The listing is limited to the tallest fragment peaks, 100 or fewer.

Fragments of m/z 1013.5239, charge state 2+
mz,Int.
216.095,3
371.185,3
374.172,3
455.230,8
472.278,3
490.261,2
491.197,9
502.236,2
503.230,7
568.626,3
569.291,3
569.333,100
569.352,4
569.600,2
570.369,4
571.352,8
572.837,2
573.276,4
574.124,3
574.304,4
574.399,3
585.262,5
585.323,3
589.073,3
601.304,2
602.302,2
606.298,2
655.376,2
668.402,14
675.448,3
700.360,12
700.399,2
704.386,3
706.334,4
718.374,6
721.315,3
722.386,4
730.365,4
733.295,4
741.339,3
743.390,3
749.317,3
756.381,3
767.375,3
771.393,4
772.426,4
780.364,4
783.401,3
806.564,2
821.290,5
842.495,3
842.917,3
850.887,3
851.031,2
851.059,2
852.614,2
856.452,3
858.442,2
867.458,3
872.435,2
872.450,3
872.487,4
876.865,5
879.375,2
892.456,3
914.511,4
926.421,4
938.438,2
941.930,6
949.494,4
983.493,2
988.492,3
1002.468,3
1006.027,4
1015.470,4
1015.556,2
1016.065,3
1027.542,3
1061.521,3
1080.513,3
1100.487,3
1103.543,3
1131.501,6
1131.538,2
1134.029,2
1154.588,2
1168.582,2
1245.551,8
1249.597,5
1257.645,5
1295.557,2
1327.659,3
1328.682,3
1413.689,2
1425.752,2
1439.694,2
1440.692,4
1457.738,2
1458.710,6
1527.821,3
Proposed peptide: MLEQVVATEEDLVPPSLR
Probability correct: 0.99
Alternatives: nothing close
Formula: C88H148N22O30S
Calculated mass: 2025.0452 Da
Share of listed intensity explained: 38%
Neutral mass: 2025.033 Da
Specificity: one end was not made by the enzyme
Assignments: 374.172: b3, 472.278: y4, 502.236: b4, 569.291: y10-NH3 2+, 569.333: y5, 601.304: b5, 668.402: y6, 700.360: b6, 704.386: y13-H2O 2+, 771.393: b7, 872.450: b8, 983.493: b9-H2O, 1154.588: y10, 1245.551: b11, 1425.752: y13, 1439.694: b13-H2O, 1440.692: b13-NH3, 1457.738: b13

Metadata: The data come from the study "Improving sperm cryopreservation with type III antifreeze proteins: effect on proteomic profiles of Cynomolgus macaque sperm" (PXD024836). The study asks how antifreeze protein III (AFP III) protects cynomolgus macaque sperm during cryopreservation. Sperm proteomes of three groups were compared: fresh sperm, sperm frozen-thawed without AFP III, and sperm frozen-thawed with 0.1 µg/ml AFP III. Sample details: organism: Macaca fascicularis; material: sperm. Protein digestion was performed with trypsin. Acquisition was done on timsTOF Pro.